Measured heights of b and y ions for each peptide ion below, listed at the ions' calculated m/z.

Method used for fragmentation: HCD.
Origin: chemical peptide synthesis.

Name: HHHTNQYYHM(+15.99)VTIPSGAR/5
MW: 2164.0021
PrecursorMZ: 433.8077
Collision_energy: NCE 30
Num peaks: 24
138.066 20 b(2)(2+)
175.119 330 y(1)
244.135 549 y(5)(2+)
257.119 80 b(4)(2+)
275.125 340 b(2)
303.178 360 y(3)
314.141 110 b(5)(2+)
378.170 280 b(6)(2+)
390.210 999 y(4)
406.844 310 b(9)(3+)
412.184 90 b(3)
455.856 549 b(10)(3+)
459.702 200 b(7)(2+)
487.262 719 y(5)
488.879 110 b(11)(3+)
513.232 30 b(4)
522.562 80 b(12)(3+)
541.234 160 b(8)(2+)
609.763 360 b(9)(2+)
683.281 180 b(10)(2+)
732.815 90 b(11)(2+)
783.339 40 b(12)(2+)
918.397 30 b(7)
1081.460 80 b(8)

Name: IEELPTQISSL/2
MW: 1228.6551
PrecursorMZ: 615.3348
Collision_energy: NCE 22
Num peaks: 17
132.102 240 y(1)
219.134 569 y(2)
243.134 340 b(2)
306.166 460 y(3)
372.177 639 b(3)
419.250 210 y(4)
485.261 579 b(4)
547.309 90 y(5)
582.313 90 b(5)
648.356 80 y(6)
745.409 999 y(7)
811.420 639 b(7)
858.493 80 y(8)
924.504 629 b(8)
987.536 90 y(9)
1011.536 260 b(9)
1098.568 150 b(10)

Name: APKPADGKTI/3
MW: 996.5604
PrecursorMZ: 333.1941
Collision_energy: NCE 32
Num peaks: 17
132.102 190 y(1)
169.097 340 b(2)
197.626 10 b(4)(2+)
233.150 320 y(2)
297.192 100 b(3)
351.195 330 y(7)(2+)
361.245 140 y(3)
394.245 50 b(4)
415.243 140 y(8)(2+)
418.266 290 y(4)
463.769 20 y(9)(2+)
465.282 10 b(5)
533.293 300 y(5)
580.309 30 b(6)
604.330 220 y(6)
701.383 999 y(7)
829.478 40 y(8)

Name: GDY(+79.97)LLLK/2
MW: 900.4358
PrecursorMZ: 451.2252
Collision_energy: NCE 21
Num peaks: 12
147.113 779 y(1)
173.056 400 b(2)
260.197 749 y(2)
373.281 380 y(3)
416.085 460 b(3)
422.714 669 y(6)(2+)
486.365 300 y(4)
529.169 460 b(4)
642.253 549 b(5)
729.395 999 y(5)
755.338 270 b(6)
844.422 30 y(6)

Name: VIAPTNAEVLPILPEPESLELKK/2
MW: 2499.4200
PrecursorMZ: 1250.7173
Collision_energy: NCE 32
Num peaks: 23
213.160 70 b(2)
275.208 20 y(2)
284.197 40 b(3)
388.292 30 y(3)
517.334 40 y(4)
596.340 30 b(6)
630.419 10 y(5)
667.377 70 b(7)
717.451 50 y(6)
796.420 220 b(8)
895.488 220 b(9)
943.546 270 y(8)
1008.572 100 b(10)
1109.122 40 y(20)(2+)
1144.641 30 y(21)(2+)
1169.641 519 y(10)
1282.725 150 y(11)
1331.793 20 b(13)
1395.809 20 y(12)
1492.862 999 y(13)
1605.946 240 y(14)
1705.015 70 y(15)
1834.057 50 y(16)

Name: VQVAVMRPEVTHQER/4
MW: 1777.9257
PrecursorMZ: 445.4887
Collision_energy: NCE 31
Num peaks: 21
175.119 60 y(1)
228.134 180 b(2)
285.143 70 y(4)(2+)
304.162 20 y(2)
335.667 40 y(5)(2+)
385.201 20 y(6)(2+)
428.216 20 y(10)(3+)
432.220 120 y(3)
461.238 80 y(11)(3+)
484.917 220 y(12)(3+)
498.249 50 y(8)(2+)
517.940 90 y(13)(3+)
569.279 110 y(4)
576.299 50 y(9)(2+)
641.820 390 y(10)(2+)
670.327 80 y(5)
691.354 599 y(11)(2+)
726.872 999 y(12)(2+)
769.395 30 y(6)
776.407 40 y(13)(2+)
995.490 70 y(8)

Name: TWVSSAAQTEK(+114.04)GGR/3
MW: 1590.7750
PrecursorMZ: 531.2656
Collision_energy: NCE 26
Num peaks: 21
175.119 30 y(1)
232.140 10 y(2)
288.134 729 b(2)
289.162 100 y(3)
381.199 50 y(6)(2+)
387.203 90 b(3)
445.228 30 y(7)(2+)
480.746 50 y(8)(2+)
516.265 110 y(9)(2+)
559.781 160 y(10)(2+)
603.297 609 y(11)(2+)
632.304 20 b(6)
652.831 999 y(12)(2+)
660.342 120 y(5)
745.871 30 y(13)(2+)
761.390 310 y(6)
889.449 180 y(7)
960.486 140 y(8)
1031.523 30 y(9)
1118.555 30 y(10)
1205.587 20 y(11)

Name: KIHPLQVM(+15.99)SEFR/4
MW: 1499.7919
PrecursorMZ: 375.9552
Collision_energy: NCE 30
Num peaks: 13
175.119 310 y(1)
190.126 10 b(3)(2+)
295.195 70 b(5)(2+)
322.187 999 y(2)
359.224 509 b(6)(2+)
379.245 230 b(3)
408.758 190 b(7)(2+)
451.230 220 y(3)
482.276 20 b(8)(2+)
538.262 659 y(4)
589.382 160 b(5)
717.441 300 b(6)
816.509 10 b(7)

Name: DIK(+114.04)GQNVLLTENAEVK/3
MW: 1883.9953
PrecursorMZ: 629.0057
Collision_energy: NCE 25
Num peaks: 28
147.113 80 y(1)
229.118 140 b(2)
246.181 60 y(2)
375.224 40 y(3)
385.693 80 b(6)(2+)
395.701 60 y(7)(2+)
435.227 280 b(7)(2+)
446.261 30 y(4)
452.243 100 y(8)(2+)
471.256 130 b(3)
491.769 120 b(8)(2+)
508.785 30 y(9)(2+)
528.278 20 b(4)
548.311 40 b(9)(2+)
560.304 140 y(5)
598.835 20 b(10)(2+)
656.336 60 b(5)
679.370 50 y(12)(2+)
689.346 280 y(6)
755.897 20 b(13)(2+)
770.379 280 b(6)
790.394 989 y(7)
828.949 160 y(14)(2+)
869.448 460 b(7)
903.478 999 y(8)
982.532 260 b(8)
1016.562 470 y(9)
1095.616 30 b(9)